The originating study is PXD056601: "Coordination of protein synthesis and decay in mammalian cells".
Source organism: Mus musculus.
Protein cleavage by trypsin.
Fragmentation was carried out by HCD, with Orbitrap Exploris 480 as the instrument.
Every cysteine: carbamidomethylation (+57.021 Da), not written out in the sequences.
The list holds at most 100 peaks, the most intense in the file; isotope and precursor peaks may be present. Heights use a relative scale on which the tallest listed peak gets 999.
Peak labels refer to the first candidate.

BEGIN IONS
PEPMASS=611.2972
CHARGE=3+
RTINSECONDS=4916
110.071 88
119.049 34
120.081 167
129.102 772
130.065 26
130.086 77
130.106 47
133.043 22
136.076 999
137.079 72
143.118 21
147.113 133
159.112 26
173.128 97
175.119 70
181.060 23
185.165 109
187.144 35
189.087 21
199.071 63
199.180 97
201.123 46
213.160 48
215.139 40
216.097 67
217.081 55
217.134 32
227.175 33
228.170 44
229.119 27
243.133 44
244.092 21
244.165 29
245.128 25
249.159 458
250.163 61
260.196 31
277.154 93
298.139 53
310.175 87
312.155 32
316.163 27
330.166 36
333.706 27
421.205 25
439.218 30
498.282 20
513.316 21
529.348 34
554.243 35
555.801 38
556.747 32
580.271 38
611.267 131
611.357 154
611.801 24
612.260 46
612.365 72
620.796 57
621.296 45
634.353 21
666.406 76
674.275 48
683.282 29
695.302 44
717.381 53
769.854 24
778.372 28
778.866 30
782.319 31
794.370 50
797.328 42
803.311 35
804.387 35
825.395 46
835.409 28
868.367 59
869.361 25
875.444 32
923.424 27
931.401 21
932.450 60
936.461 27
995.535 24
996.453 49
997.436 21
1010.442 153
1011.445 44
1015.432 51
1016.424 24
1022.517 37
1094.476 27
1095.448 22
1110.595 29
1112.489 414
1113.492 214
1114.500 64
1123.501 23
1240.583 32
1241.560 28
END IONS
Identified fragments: immonium Y 136.076 | y1-H2O 129.102 | a2 249.159 | y9 1112.489 | y9 M+1 1113.492 | immonium F 120.081 | y1 147.113 | b2 277.154 | y2 310.175 | y1-NH3 130.086 | immonium Y M+1 137.079 | internal-NE-CO 216.097 | y9 M+2 1114.500 | internal-ES-H2O 199.071 | a2 M+1 250.163 | y7 868.367 | y10 2+ 620.796 | internal-ES 217.081 | y8 1015.432 | internal-PFANED 674.275 | y1-H2O M+1 130.106 | y10 2+ M+1 621.296 | internal-VK 228.170 | internal-LE 243.133 | y6 797.328 | internal-LE-CO 215.139 | internal-LES 330.166 | y4 554.243 | internal-PF-CO 217.134 | y10 1240.583 | y9 2+ 556.747 | internal-LES-H2O 312.155 | y3 439.218 | y5 683.282 | y13 2+ 778.372 | y9-H2O 1094.476 | internal-PFA 316.163 | internal-PF 245.128 | y3-H2O 421.205 | y13-NH3 2+ 769.854 | internal-NE 244.092 | internal-ES-CO 189.087
Candidate: YLESVKPFANEDEYK
Probability correct: 0.99
Formula: C84H122N18O28; Calculated monoisotopic mass: 1830.8676 Da; Mass error: +1.2 ppm; Intensity explained: 64%; Bond coverage: 11 of 14; Protein match: Peroxisomal carnitine O-octanoyltransferase (Crot, Q9DC50); Protein's organism: Mus musculus; Observed mass: 1830.870 Da; Residues the ladder does not order: Y1-L2, E3-V5